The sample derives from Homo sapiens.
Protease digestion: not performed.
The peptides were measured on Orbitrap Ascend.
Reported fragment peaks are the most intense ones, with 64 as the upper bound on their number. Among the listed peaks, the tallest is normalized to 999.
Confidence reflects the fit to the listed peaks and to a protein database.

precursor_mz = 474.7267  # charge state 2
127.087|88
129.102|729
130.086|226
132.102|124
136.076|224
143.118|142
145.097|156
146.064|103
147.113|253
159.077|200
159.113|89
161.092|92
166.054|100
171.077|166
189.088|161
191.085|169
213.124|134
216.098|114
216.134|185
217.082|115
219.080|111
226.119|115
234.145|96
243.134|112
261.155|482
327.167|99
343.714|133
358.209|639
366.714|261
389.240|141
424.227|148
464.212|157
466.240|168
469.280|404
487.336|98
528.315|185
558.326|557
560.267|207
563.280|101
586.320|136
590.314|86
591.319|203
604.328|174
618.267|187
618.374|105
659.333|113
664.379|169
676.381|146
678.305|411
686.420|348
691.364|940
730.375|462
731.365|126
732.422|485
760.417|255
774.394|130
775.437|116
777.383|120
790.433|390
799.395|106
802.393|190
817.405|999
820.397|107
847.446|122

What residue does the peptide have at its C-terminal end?
Lysine (K).

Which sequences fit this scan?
{"MSSDGLPNK": "secure, 99%"}

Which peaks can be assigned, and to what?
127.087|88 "?"
129.102|729 "y1-H2O"
130.086|226 "y1-NH3"
132.102|124 "?"
136.076|224 "?"
143.118|142 "?"
145.097|156 "?"
146.064|103 "?"
147.113|253 "y1"
159.077|200 "?"
159.113|89 "?"
161.092|92 "?"
166.054|100 "?"
171.077|166 "?"
189.088|161 "?"
191.085|169 "a2"
213.124|134 "?"
216.098|114 "?"
216.134|185 "?"
217.082|115 "?"
219.080|111 "b2"
226.119|115 "?"
234.145|96 "?"
243.134|112 "?"
261.155|482 "y2"
327.167|99 "?"
343.714|133 "?"
358.209|639 "y3"
366.714|261 "?"
389.240|141 "?"
424.227|148 "?"
464.212|157 "?"
466.240|168 "?"
469.280|404 "?"
487.336|98 "?"
528.315|185 "y5"
558.326|557 "?"
560.267|207 "?"
563.280|101 "?"
586.320|136 "?"
590.314|86 "?"
591.319|203 "?"
604.328|174 "?"
618.267|187 "?"
618.374|105 "?"
659.333|113 "?"
664.379|169 "?"
676.381|146 "?"
678.305|411 "?"
686.420|348 "?"
691.364|940 "?"
730.375|462 "y7"
731.365|126 "?"
732.422|485 "?"
760.417|255 "?"
774.394|130 "?"
775.437|116 "?"
777.383|120 "?"
790.433|390 "?"
799.395|106 "y8-H2O"
802.393|190 "?"
817.405|999 "y8"
820.397|107 "?"
847.446|122 "?"

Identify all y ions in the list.
y1, y2, y3, y5, y7 and y8.

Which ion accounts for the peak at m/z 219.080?
m/z 219.080 corresponds to b2, i.e. the first 2 residues (MS), charge 1+.